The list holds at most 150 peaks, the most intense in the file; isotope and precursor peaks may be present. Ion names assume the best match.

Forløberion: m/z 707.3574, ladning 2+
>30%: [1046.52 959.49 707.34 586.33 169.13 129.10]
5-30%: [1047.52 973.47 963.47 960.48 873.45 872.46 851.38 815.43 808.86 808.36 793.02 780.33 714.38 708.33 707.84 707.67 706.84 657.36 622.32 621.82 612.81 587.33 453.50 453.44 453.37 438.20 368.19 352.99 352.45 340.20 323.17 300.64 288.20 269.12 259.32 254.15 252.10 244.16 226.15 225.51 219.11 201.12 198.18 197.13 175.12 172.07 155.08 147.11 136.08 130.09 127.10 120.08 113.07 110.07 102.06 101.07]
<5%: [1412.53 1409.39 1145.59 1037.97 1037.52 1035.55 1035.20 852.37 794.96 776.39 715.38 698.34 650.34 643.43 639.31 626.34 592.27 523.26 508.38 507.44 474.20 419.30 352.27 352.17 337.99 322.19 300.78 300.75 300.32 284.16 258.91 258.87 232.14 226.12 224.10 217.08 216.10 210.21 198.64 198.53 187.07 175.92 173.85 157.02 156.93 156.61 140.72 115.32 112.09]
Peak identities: 112.09 is Imm-R-NH3, 172.07 is b2, 175.12 is y1, 216.10 is GTG internal, 226.12 is GAP internal, 232.14 is y2, 252.10 is b3-NH3, 254.15 is GPV internal, 269.12 is b3, 284.16 is PVS internal, 340.20 is a4, 368.19 is b4, 438.20 is b5-NH3, 586.33 is y6, 587.33 is y6 isotope, 612.81 is y14-H2O^2, 621.82 is y14^2, 622.32 is y14^2 isotope, 650.34 is y15^2, 657.36 is y7, 698.34 is precursor-H2O^2, 714.38 is y8, 815.43 is y9, 872.46 is y10, 873.45 is y10 isotope, 959.49 is y11, 1046.52 is y12, 1047.52 is y12 isotope, 1145.59 is y13
Sequences that fit:
1) NGPVSSGTGAPGSLGR, 99%
Intensity explained: 38%
Backbone bonds with an ion: 12 of 15
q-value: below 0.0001
Species: Homo sapiens
Precursor neutral mass: 1412.700 Da
Order taken from the database: P11-L14

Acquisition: The sample was prepared from Homo sapiens. Conditions of this sample: strain: HEK293; material: cell lysate; extract: GFP-Trap affinity pull-down. The digesting enzyme was trypsin. Mass spectrometer: Q Exactive HF-X. Fragmentation method: HCD.